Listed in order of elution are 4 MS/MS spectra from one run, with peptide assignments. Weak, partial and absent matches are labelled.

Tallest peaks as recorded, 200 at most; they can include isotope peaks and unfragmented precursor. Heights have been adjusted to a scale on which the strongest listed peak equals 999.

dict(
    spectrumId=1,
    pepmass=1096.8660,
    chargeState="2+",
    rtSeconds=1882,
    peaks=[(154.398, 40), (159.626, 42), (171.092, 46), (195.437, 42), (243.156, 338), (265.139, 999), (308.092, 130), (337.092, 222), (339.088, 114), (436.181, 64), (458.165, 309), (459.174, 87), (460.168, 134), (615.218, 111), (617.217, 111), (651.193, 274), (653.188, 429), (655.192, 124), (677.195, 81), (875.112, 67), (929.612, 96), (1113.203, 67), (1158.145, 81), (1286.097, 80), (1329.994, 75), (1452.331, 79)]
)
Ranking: not identified

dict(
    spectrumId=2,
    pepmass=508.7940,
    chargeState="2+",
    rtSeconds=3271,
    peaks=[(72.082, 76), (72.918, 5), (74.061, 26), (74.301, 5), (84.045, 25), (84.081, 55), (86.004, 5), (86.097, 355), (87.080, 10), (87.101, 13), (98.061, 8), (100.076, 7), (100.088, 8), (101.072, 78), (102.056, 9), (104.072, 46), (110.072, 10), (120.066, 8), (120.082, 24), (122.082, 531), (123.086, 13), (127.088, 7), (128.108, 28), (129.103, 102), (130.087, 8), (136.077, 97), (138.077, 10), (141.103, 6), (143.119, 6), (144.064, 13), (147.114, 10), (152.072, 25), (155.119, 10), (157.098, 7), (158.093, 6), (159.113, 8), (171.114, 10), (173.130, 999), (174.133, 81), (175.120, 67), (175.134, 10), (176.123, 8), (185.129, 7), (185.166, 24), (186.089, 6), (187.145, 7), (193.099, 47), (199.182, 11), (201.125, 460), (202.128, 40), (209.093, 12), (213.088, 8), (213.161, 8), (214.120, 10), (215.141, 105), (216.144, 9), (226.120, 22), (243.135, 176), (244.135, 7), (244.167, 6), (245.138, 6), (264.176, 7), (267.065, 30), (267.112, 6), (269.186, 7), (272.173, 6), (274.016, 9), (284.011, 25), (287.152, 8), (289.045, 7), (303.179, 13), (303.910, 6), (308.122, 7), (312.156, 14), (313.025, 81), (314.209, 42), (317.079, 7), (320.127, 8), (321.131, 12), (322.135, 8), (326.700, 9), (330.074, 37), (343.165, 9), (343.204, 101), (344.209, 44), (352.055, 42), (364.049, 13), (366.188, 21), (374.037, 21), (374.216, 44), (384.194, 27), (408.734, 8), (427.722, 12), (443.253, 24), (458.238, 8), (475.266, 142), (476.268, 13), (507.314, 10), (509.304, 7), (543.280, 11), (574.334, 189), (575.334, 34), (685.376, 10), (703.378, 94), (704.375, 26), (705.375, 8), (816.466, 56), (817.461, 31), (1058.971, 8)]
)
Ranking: {"TVIEVTAQR": 0.95}
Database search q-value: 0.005
Annotated peaks:
- a(2), 173.130
- b(2), 201.125
- Imm-L/I, 86.097
- y(5), 574.334
- internal IE, 243.135
- y(4), 475.266
- internal IE-CO, 215.141
- y(6), 703.378
- a(2) iso1, 174.133
- Imm-Q, 101.072
- Imm-V, 72.082
- y(1), 175.120
- y(7), 816.466
- y(3), 374.216
- b(3), 314.209
- b(2) iso1, 202.128
- y(5) iso1, 575.334
- a(1), 74.061
- y(6) iso1, 704.375
- Imm-E-H2O, 84.045
- b(4), 443.253
- internal VI-CO, 185.166
- y(2), 303.179
- y(4) iso1, 476.268
- Imm-L/I iso1, 87.101
- Imm-E, 102.056
- internal IE-CO iso1, 216.144
- y(1) iso1, 176.123
- y(4)-NH3, 458.238
- y(6) iso2, 705.375
- internal VI, 213.161
- y(7)²⁺, 408.734
- y(1)-NH3, 158.093

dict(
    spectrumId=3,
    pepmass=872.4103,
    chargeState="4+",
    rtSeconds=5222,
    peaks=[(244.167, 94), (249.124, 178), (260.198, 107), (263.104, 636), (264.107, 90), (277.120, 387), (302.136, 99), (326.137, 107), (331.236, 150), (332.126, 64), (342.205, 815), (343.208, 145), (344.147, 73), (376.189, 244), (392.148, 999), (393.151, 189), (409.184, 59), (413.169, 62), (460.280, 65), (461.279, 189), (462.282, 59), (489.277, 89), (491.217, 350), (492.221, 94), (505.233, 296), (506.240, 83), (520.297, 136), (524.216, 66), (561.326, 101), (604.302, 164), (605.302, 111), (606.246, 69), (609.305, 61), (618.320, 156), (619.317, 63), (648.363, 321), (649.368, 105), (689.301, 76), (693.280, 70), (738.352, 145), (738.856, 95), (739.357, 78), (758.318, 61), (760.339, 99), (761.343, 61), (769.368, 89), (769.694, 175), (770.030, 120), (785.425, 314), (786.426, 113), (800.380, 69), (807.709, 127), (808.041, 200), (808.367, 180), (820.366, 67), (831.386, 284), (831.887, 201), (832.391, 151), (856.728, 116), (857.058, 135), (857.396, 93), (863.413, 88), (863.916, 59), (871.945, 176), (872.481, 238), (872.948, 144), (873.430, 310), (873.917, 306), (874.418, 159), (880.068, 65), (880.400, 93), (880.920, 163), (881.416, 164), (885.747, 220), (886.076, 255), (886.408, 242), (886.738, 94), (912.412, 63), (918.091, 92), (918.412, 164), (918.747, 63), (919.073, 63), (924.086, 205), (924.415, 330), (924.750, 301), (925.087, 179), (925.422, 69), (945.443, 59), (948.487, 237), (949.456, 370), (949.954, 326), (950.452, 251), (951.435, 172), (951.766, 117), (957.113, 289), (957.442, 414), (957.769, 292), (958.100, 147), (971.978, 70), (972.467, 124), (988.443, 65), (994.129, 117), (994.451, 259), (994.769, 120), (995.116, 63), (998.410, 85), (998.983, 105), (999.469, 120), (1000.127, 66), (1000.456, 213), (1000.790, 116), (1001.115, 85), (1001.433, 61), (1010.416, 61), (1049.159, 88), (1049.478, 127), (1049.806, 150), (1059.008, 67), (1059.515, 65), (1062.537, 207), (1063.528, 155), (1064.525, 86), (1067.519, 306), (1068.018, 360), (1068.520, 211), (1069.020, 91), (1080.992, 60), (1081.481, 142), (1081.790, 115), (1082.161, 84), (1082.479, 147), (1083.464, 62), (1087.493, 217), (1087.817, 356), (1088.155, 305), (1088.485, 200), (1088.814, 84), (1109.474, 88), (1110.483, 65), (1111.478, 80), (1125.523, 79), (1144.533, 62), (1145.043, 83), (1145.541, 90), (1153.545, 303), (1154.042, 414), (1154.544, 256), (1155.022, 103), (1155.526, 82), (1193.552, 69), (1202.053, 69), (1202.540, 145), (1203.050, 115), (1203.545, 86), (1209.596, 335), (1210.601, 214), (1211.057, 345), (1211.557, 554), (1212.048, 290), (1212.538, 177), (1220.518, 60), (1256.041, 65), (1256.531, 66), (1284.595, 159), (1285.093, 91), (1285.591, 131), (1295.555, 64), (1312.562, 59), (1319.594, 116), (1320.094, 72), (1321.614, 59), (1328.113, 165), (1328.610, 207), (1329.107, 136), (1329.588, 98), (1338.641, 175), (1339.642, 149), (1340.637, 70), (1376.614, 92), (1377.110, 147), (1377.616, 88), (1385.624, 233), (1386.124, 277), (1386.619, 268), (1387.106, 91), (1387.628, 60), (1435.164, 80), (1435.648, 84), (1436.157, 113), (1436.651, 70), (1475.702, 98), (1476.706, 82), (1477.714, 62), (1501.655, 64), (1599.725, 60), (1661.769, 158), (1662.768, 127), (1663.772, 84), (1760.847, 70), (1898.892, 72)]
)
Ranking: not identified

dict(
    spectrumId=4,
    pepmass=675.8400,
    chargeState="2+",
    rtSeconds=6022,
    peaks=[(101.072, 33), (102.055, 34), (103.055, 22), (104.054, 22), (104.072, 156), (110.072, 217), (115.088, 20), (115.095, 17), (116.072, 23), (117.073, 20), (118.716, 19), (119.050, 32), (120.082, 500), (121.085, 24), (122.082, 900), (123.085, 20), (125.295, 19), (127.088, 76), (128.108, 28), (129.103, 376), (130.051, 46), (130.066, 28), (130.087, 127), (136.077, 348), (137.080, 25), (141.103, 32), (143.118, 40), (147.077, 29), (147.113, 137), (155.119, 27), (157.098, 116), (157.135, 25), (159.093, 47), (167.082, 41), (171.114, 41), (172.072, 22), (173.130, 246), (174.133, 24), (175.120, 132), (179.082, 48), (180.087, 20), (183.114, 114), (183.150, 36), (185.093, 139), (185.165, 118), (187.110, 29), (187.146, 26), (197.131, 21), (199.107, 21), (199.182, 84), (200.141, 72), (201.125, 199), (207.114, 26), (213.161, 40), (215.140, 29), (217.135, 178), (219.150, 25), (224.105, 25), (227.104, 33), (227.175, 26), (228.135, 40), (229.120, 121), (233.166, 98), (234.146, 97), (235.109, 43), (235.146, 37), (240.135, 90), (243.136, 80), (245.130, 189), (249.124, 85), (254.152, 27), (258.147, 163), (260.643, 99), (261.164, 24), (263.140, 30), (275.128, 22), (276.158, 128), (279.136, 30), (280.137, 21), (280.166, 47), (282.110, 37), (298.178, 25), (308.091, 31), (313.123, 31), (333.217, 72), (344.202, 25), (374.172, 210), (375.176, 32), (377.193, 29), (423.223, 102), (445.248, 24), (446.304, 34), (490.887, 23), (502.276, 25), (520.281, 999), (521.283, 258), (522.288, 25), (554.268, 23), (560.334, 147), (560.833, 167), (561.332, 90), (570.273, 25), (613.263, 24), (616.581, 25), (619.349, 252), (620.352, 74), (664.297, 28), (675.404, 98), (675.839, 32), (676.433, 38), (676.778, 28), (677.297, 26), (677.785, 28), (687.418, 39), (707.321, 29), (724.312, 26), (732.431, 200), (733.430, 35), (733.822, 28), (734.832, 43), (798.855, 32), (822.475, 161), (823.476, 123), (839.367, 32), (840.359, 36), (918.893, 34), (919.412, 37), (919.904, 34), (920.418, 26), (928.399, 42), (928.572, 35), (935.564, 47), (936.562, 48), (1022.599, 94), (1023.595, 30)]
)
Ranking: no peptide assigned

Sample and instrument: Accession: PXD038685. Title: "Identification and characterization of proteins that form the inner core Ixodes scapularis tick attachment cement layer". The study's record names Ixodes scapularis and Oryctolagus cuniculus. Laser-captured cement from skin cryosections extracted in urea buffer, reduced (TCEP), alkylated (iodoacetamide), trypsin-digested in solution; nanoflow reversed-phase C18 LC-MS/MS on Easy NanoLC II with Q Exactive, searched against tick and rabbit proteins. Sample conditions: extract: urea protein extract, trypsin digest. Proteolysis: trypsin. Spectrometer: Q Exactive HF.